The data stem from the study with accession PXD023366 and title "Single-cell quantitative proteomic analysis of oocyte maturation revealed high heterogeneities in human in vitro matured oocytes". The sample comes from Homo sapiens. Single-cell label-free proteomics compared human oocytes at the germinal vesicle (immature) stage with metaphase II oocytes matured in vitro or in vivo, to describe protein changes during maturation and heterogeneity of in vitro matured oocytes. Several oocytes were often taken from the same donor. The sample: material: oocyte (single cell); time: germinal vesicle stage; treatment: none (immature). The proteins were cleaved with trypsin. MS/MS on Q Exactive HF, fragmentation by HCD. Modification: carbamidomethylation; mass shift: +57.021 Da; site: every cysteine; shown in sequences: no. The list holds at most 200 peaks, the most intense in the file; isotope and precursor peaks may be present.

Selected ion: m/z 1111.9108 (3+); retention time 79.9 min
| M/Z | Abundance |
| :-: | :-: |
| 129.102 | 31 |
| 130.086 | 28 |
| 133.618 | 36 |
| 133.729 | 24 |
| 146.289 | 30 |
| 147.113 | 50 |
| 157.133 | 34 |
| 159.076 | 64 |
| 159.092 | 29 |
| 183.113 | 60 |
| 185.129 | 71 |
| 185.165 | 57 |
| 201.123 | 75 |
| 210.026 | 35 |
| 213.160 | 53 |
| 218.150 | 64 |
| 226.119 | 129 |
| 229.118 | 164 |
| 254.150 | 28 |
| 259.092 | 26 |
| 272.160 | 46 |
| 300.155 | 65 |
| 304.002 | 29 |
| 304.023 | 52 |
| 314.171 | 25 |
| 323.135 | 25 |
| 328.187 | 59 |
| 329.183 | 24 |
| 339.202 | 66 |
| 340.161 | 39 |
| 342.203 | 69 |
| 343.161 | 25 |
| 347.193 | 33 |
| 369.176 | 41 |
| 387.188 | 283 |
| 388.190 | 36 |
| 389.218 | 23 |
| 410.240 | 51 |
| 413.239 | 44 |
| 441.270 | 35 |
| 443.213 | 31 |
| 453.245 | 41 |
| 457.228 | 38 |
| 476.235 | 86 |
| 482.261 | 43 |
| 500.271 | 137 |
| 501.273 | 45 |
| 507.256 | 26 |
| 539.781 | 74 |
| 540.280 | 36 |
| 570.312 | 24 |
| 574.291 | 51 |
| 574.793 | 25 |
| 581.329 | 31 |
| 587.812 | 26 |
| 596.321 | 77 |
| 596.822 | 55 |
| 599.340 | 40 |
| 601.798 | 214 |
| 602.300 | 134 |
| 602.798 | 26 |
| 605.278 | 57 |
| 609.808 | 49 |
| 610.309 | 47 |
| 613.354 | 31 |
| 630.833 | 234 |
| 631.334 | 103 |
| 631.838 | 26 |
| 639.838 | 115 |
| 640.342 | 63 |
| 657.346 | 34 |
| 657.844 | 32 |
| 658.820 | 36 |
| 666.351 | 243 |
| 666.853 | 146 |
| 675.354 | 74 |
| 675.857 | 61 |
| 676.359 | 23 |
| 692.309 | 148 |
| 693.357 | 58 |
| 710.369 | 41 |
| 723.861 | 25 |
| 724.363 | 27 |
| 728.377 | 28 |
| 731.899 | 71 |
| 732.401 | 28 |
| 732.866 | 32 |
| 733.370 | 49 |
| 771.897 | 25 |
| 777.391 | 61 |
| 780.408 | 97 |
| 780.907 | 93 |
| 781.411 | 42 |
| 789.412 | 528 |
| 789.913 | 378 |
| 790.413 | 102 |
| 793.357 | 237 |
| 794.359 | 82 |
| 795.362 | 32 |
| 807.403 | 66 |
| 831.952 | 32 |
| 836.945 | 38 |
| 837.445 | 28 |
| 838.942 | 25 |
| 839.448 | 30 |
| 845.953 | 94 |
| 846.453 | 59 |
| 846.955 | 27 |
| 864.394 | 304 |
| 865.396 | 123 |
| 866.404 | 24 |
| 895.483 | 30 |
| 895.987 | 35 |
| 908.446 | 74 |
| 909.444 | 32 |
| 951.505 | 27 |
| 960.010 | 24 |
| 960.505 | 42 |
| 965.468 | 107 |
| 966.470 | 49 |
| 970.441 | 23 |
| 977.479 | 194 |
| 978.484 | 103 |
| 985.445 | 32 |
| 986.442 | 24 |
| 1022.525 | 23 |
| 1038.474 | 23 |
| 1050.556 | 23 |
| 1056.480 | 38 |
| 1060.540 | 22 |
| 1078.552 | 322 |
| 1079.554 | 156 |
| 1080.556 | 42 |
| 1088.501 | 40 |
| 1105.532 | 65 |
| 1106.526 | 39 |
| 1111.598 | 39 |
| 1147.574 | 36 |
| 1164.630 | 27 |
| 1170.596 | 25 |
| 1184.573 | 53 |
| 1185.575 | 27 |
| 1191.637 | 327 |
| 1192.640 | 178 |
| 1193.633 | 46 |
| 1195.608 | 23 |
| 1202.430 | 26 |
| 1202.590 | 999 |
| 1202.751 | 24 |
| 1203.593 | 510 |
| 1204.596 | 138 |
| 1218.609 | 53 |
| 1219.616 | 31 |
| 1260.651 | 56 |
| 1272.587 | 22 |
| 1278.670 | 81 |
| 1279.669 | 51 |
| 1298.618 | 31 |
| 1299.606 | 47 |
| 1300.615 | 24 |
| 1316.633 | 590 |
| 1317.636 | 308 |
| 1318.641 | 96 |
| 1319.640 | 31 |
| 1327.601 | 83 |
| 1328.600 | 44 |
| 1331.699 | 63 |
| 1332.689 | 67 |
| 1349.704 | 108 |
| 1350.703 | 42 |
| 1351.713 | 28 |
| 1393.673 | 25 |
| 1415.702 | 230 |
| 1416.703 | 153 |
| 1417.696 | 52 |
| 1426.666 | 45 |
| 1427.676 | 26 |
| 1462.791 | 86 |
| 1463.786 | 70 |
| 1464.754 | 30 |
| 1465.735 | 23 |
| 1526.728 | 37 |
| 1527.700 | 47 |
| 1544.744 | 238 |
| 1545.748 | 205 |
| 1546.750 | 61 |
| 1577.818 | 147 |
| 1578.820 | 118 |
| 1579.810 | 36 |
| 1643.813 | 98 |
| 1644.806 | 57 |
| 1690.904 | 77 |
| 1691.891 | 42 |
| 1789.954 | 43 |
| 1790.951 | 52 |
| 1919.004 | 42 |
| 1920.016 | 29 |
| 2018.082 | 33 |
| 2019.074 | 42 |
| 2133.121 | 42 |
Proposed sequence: IAEEIHNTGLLSALDLVEVNPQLATSEEEAK
Confidence: 99%
Modified residues: none; Calculated mass: 3332.6987 Da; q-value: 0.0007; From protein: Arginase-2, mitochondrial (ARG2, P78540); Residues: 279-309; Precursor neutral mass: 3332.711 Da
Ions assigned: y1 147.113; y2 218.150; y3 347.193; y4 476.235; y5 605.278; y6 692.309; y7 793.357; y8 864.394; y9 977.479; y10 1105.532; y11 1202.590; y11++ 601.798; y12 1316.633; y12++ 658.820; y13 1415.702; y14 1544.744; y15 1643.813; b2 185.129; b3 314.171; b4 443.213; b6 693.357; b7 807.403; b8 908.446; b9 965.468; b10 1078.552; b10++ 539.781; b11 1191.637; b11++ 596.321; b12 1278.670; b12++ 639.838; b13 1349.704; b13++ 675.354; b14 1462.791; b14++ 731.899; b15 1577.818; b15++ 789.412; b16 1690.904; b16++ 845.953; b17 1789.954; b17++ 895.483; b18 1919.004; b18++ 960.010; b19 2018.082; y1-H2O 129.102; y1-NH3 130.086; y2-NH3 201.123; y3-H2O 329.183; y10-NH3 1088.501; y11-H2O 1184.573; y12-H2O 1298.618; y12-NH3 1299.606; y14-H2O 1526.728; b10-H2O 1060.540; b11-NH3++ 587.812; b12-H2O 1260.651; b12-H2O++ 630.833; b13-H2O 1331.699; b13-NH3 1332.689; b13-H2O++ 666.351; b15-H2O++ 780.408; b16-H2O++ 836.945; b18-NH3++ 951.505; a2 157.133; a10 1050.556; int TG 159.076; int LV-CO 185.165; int LV 213.160; int PQ 226.119; int LD 229.118; int TGL-H2O 254.150; int EE 259.092; int TGL 272.160; int ALD 300.155; int DLV 328.187; int PQL 339.202; int NPQ 340.161; int LDL 342.203; int EVN 343.161; int SALD 387.188; int PQLA 410.240; int ALDL 413.239; int LDLV 441.270; int NPQL 453.245; int DLVE 457.228; int SALD isotope 388.190; b10++ isotope 540.280; b11++ isotope 596.822; y11++ isotope 602.300; y11++ 2nd isotope 602.798; b12-H2O++ isotope 631.334; b12-H2O++ 2nd isotope 631.838; b12++ isotope 640.342; b13-H2O++ isotope 666.853; b13++ isotope 675.857; b13++ 2nd isotope 676.359; b14++ isotope 732.401; b15-H2O++ isotope 780.907; b15-H2O++ 2nd isotope 781.411; b15++ isotope 789.913; b15++ 2nd isotope 790.413; y7 isotope 794.359; y7 2nd isotope 795.362; b16-H2O++ isotope 837.445; b16++ isotope 846.453; b16++ 2nd isotope 846.955; y8 isotope 865.396; y8 2nd isotope 866.404; b17++ isotope 895.987; b8 isotope 909.444; b18++ isotope 960.505; b9 isotope 966.470; y9 isotope 978.484; b10 isotope 1079.554; b10 2nd isotope 1080.556; y11-H2O isotope 1185.575; b11 isotope 1192.640; b11 2nd isotope 1193.633; y11 isotope 1203.593; y11 2nd isotope 1204.596; b12 isotope 1279.669; y12-NH3 isotope 1300.615; y12 isotope 1317.636; y12 2nd isotope 1318.641; y12 3rd isotope 1319.640; b13 isotope 1350.703; b13 2nd isotope 1351.713; y13 isotope 1416.703; y13 2nd isotope 1417.696; b14 isotope 1463.786; y14 isotope 1545.748; y14 2nd isotope 1546.750; b15 isotope 1578.820; b15 2nd isotope 1579.810; y15 isotope 1644.806; b17 isotope 1790.951; b18 isotope 1920.016; b19 isotope 2019.074